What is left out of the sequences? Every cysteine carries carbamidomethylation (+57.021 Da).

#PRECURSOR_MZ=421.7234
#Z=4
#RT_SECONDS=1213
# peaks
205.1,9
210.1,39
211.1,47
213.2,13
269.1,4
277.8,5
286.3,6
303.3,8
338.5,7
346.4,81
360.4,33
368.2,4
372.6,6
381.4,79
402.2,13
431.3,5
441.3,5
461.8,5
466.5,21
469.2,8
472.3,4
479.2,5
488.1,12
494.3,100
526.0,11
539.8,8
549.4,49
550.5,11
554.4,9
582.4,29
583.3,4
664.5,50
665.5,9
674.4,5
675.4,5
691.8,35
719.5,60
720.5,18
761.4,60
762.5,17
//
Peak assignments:
  303.3 y2
  402.2 y3
  549.4 y4
  664.5 y5
  761.4 y6
  381.4 y6^2+
  494.3 y12^3+
  205.1 b2
  286.3 y2-17
  554.4 b5-18
  691.8 y11^2+ or b12^2+
  550.5 y4 M+1
  665.5 y5 M+1
  762.5 y6 M+1
Proposed sequence: GFPNRTLHPDFVQR (very strong, 99%)
Modifications: none
Calculated monoisotopic mass: 1682.8641 Da
Cleavages seen: 6 of 13
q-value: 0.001

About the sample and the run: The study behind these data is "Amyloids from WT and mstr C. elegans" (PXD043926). Sampled organism(s): Caenorhabditis elegans. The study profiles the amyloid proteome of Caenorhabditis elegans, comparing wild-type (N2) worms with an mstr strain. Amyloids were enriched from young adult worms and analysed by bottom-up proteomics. Conditions of this sample: strain: N2; genotype: wild type; material: whole worms; time: young adult; extract: amyloid enrichment (water-recovered, NaCl-precipitated insoluble fraction). The digestion used trypsin. Fragmentation was carried out by HCD, with Orbitrap Fusion Lumos as the instrument. Fragment m/z values are accurate only to about 0.5.